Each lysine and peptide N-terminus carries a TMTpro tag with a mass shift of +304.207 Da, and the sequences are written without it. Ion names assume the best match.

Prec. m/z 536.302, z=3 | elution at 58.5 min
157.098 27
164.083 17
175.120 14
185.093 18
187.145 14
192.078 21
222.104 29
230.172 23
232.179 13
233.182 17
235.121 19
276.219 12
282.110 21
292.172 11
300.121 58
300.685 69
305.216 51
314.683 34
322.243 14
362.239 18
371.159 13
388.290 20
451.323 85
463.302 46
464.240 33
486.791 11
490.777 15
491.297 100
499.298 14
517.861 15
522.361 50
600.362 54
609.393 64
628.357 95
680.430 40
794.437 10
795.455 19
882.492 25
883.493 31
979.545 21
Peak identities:
* 451.323 = y(1)
* 522.361 = y(2)
* 609.393 = y(3)
* 680.430 = y(4)
* 795.455 = y(5)
* 882.492 = y(6)
* 979.545 = y(7)
* 491.297 = b(1)
* 628.357 = b(2)
* 314.683 = b(2)^2+
* 464.240 = b(5)^2+
* 794.437 = b(4)-H2O
* 463.302 = a(1)
* 600.362 = a(2)
* 157.098 = int(PS-CO)
* 185.093 = int(PS)
* 235.121 = int(HP)
* 282.110 = int(PSD-H2O)
* 300.121 = int(PSD)
* 371.159 = int(PSDA)
* 305.216 = cleaved tag
Assignment: WHPSDASAK - 0.99
Share of listed intensity explained: 70%; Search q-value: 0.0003; Measured neutral mass: 1605.884 Da; Residues whose order the peaks leave open: none

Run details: Sample origin: Mus musculus. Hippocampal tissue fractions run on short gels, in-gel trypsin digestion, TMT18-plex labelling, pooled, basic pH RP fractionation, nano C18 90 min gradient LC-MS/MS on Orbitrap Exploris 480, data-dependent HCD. The peptides come from proteins digested with trypsin. Recorded with HCD fragmentation (instrument: Orbitrap Exploris 480).